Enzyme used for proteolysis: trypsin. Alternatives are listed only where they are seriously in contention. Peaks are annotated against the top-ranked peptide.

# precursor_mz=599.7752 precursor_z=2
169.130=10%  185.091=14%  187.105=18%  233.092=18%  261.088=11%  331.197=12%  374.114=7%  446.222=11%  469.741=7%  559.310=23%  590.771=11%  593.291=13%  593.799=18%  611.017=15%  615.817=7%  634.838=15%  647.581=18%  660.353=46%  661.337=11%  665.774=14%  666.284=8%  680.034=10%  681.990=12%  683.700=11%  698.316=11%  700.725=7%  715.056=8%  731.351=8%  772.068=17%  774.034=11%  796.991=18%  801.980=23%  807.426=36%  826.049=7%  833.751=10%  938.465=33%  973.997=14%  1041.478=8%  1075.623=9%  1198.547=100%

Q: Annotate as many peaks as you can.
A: 331.20: y3 | 446.22: y4 | 559.31: y5 | 660.35: y6 | 807.43: y7 | 938.47: y8 | 469.74: y8++ | 261.09: b2 | 374.11: b3-H2O | 233.09: a2 | 590.77: precursor-H2O++ | 1198.55: precursor

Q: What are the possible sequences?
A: EMMFTIDSPK, firm

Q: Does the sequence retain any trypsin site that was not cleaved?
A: It has none.

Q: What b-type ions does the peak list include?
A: b2.

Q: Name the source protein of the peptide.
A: Transcription elongation factor Spt5 (CPM_0190, A0A1N5SGR9), residues 92 to 101.

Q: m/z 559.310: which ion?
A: The signal at m/z 559.310 is annotated y5: the last 5 residues (IDSPK), charge 1+.